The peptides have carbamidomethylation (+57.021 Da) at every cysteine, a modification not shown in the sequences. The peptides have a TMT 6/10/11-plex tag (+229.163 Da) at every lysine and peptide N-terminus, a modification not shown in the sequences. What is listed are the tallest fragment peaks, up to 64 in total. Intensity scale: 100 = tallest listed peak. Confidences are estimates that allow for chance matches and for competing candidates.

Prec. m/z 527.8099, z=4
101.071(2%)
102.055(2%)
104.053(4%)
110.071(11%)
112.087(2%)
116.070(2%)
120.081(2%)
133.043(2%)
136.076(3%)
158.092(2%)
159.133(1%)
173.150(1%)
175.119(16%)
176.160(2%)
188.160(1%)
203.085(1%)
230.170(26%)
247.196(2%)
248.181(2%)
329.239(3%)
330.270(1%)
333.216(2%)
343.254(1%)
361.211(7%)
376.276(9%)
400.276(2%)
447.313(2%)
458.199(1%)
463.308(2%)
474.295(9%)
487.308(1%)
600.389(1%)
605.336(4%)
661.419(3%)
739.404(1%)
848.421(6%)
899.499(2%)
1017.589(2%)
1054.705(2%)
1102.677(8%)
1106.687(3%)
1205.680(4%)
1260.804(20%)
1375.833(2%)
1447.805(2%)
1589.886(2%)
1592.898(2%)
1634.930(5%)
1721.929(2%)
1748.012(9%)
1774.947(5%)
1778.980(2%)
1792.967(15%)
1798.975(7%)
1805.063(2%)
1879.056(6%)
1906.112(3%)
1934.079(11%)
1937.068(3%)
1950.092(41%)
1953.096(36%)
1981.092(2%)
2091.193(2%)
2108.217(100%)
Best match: MIMQDKLEKER 0.99
Modified residues: only the fixed ones
Formula: C83[13C]12H165N20[15N]3O25S2
Theoretical neutral mass: 2107.2102 Da
Cleavages seen: 9 of 10
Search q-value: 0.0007
Stretches of unproven order: L7-E8
Annotated peaks:
p	2108.217
intact tag	230.170
y6	1260.804
y1	175.119
b2	474.295
y10	1748.012
b1	361.211
b5	848.421
y9	1634.930
b6	1205.680
immonium M	104.053
b3	605.336
y3	661.419
b8	1447.805
immonium E	102.055
a1	333.216
b9	1805.063
y1-NH3	158.092
y7	1375.833
immonium R-NH3	112.087
immonium Q	101.071
internal-KLE	600.389

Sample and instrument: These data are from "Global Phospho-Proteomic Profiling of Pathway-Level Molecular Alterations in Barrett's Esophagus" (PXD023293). The sample analysed here came from Homo sapiens. Sample details: material: esophageal biopsy; multiplexed: Barrett's esophagus, paired adjacent normal and non-Barrett's control biopsies. enzyme=trypsin. Data were collected on Q Exactive HF-X. Where isotope peaks gave a fragment's charge, it was converted to its singly charged m/z.